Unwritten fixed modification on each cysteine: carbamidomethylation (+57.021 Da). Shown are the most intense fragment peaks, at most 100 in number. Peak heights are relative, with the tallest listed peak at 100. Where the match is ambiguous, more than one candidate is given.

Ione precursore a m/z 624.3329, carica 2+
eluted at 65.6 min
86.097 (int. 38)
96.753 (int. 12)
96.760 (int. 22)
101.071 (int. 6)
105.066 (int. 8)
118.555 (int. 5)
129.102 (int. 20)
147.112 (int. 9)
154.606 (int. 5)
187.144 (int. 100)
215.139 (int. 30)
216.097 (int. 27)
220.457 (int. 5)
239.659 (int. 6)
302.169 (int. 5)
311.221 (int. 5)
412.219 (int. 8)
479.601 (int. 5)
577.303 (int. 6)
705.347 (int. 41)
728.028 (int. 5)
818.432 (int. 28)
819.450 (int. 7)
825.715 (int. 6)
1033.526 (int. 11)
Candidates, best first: {"TLSQIGANTNTK": "99%"}
Modified residues: none | Chemical formula: C51H90N16O20 | Calculated mass: 1246.6517 Da | Share of listed intensity explained: 78% | Bond coverage: 6 of 11 | Observed mass: 1246.651 Da
Peak labels: immonium L/I = 86.097 | immonium Q = 101.071 | y1-H2O = 129.102 | y1 = 147.112 | a2 = 187.144 | b2 = 215.139 | internal SQ = 216.097 | b3 = 302.169 | b4-H2O = 412.219 | y5 = 577.303 | y7 = 705.347 | y8 = 818.432 | y10 = 1033.526

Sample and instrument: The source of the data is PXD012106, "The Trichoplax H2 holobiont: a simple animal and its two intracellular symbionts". The origin of the sample is Trichoplax sp. H2. Conditions of this sample: material: whole animals. The sample was digested using trypsin. Which instrument and fragmentation? Q Exactive and HCD.